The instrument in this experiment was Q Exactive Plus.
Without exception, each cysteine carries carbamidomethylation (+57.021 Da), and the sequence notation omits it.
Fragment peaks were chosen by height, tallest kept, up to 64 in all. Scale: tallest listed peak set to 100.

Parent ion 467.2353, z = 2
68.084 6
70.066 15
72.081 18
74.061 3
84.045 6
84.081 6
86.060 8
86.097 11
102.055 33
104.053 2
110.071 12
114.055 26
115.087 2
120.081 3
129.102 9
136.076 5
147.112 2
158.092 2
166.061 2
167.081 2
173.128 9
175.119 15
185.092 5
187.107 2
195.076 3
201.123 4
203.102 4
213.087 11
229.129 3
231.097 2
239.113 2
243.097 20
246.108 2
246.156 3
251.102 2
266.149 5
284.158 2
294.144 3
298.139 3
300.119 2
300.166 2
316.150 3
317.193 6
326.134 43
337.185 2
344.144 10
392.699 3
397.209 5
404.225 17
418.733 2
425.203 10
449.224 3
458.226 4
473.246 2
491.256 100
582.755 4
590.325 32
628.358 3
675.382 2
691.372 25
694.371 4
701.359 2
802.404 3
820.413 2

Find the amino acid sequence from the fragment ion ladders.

For the precursor at m/z 467.2353 in charge state 2+, the neutral mass is 932.456 Da.

The y series goes from the C-terminus, and its starting value is water plus a proton (19.018):
y1 175.119: +156.101 = R
y2 246.156: +71.037 = A
y3 317.193: +71.037 = A
y4 404.225: +87.032 = S
y5 491.256: +87.031 = S
y6 590.325: +99.069 = V
y7 691.372: +101.047 = T
y8 820.413: +129.041 = E
From the last y ion to the whole peptide (MH+): 113.05 = A with the terminal +42.01

b ladder, starting at 1.007 for a proton, read from the N-terminus:
b1 114.055: +113.048 = A with the terminal +42.01
b2 243.097: +129.042 = E
b3 344.144: +101.047 = T

Answer: the peptide is (ac)-AETVSSAAR, with calculated mass 932.456 Da.

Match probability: 99%
Annotation: imm(V) = 72.081, imm(T) = 74.061, imm(E-H2O) = 84.045, a(1) = 86.060, imm(E) = 102.055, b(1) = 114.055, y(1)-NH3 = 158.092, int TV-CO = 173.128, y(1) = 175.119, int VS = 187.107, int TV = 201.123, int ET-CO = 203.102, int ET-H2O = 213.087, y(2)-NH3 = 229.129, int ET = 231.097, b(2) = 243.097, int SSA = 246.108, y(2) = 246.156, y(3)-NH3 = 300.166, a(3) = 316.150, y(3) = 317.193, b(3)-H2O = 326.134, y(7)-H2O²⁺ = 337.185, b(3) = 344.144, y(4) = 404.225, b(4)-H2O = 425.203, prec-H2O²⁺ = 458.226, y(5)-H2O = 473.246, y(5) = 491.256, y(6) = 590.325, y(7) = 691.372, y(8)-H2O = 802.404, y(8) = 820.413